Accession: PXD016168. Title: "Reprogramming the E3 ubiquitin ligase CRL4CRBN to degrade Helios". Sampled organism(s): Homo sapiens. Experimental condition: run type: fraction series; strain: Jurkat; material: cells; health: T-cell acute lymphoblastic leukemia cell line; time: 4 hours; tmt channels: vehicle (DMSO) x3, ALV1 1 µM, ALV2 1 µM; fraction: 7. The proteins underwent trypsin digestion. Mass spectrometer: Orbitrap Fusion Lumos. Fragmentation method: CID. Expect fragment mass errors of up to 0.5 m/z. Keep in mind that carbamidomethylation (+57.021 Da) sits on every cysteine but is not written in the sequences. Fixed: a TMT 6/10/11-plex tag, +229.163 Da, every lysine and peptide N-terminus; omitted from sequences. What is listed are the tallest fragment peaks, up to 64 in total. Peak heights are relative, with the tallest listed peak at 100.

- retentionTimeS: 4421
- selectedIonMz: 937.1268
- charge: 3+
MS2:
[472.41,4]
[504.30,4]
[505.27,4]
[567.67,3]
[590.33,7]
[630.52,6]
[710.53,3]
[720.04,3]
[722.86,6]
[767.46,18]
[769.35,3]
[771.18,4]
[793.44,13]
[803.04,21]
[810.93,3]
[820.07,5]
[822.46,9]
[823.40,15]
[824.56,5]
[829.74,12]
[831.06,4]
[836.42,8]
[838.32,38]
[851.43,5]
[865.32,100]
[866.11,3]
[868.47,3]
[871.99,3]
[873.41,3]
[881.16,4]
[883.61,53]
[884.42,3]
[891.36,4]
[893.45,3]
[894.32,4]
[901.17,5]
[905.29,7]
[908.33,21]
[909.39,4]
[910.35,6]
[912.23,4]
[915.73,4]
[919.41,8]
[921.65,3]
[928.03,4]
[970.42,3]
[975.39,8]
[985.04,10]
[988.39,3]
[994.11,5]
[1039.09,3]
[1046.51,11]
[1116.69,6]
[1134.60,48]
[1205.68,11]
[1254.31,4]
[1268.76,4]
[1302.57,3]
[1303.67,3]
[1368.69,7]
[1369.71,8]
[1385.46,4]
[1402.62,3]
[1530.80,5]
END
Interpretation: EACPNSSASNASGAAAPTLPAHPSTLT
Est. probability: 0.60
Measured neutral mass: 2808.359 Da
Assignments: 1134.60 is y(11) | 838.32 is b(16)^2 | 803.04 is b(15)^2 | 767.46 is b(14)^2 | 823.40 is y(8) | 1205.68 is y(12) | 1046.51 is b(8) | 985.04 is b(19)-H2O^2 | 975.39 is b(7) | 590.33 is b(3) | 722.86 is b(13)-H2O^2 | 1116.69 is y(11)-H2O | 824.56 is y(8) isotope | 994.11 is b(19)^2